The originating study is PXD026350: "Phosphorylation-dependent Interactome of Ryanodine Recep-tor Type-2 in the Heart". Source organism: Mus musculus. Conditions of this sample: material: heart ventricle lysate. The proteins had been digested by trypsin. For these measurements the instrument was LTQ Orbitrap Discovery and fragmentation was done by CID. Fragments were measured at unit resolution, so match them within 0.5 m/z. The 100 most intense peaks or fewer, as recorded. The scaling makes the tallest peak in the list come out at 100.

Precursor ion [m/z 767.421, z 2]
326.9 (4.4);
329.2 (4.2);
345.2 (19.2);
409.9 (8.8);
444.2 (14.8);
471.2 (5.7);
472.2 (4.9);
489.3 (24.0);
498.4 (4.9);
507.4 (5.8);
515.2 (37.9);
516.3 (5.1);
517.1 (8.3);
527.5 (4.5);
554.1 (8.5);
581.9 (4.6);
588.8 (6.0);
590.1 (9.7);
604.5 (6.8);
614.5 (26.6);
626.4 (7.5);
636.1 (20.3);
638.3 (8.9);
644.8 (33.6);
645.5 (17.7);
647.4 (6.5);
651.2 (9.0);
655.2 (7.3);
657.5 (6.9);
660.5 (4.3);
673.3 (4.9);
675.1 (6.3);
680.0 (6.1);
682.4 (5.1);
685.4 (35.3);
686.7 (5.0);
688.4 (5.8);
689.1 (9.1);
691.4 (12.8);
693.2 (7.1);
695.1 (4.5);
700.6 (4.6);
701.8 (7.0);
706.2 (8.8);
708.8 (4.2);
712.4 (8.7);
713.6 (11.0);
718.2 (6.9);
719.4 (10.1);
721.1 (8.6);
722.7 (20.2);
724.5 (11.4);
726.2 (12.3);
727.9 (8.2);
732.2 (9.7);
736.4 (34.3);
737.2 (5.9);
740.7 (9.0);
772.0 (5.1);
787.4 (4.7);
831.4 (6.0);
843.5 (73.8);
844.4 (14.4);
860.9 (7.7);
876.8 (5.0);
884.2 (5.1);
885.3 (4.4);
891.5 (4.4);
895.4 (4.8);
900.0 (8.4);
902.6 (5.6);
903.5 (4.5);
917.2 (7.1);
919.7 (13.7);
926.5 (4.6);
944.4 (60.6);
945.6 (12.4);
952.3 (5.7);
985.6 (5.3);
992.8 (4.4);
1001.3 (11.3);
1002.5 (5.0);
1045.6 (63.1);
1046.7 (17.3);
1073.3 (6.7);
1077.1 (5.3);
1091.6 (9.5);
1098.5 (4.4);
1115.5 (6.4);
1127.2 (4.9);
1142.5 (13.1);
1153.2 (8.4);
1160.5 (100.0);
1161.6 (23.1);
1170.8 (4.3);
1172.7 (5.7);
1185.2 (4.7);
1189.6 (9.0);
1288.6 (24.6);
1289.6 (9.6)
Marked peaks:
| m/z | ion |
|---|---|
| 345.2 | y(3) |
| 444.2 | y(4) |
| 515.2 | y(5) |
| 614.5 | y(6) |
| 685.4 | y(7) |
| 843.5 | y(9) |
| 944.4 | y(10) |
| 1045.6 | y(11) |
| 1160.5 | y(12) |
| 1288.6 | y(13) |
| 644.8 | y(13)++ |
| 489.3 | b(4) |
| 590.1 | b(5) |
| 691.4 | b(6) |
| 1189.6 | b(12) |
| 926.5 | y(10)-H2O |
| 471.2 | b(4)-H2O |
| 673.3 | b(6)-H2O |
| 831.4 | b(8)-H2O |
| 1001.3 | b(10)-H2O |
| 1172.7 | b(12)-NH3 |
| 516.3 | y(5) iso1 |
| 844.4 | y(9) iso1 |
| 945.6 | y(10) iso1 |
| 1046.7 | y(11) iso1 |
| 1161.6 | y(12) iso1 |
| 1289.6 | y(13) iso1 |
Candidate: (+57.02)-TSKDTTASAVAVGLR 90%
Calculated monoisotopic mass: 1532.8158 Da; Explained intensity: 54%; Protein match: Trifunctional enzyme subunit alpha, mitochondrial (Hadha, Q8BMS1); Species: Mus musculus; Observed mass: 1532.827 Da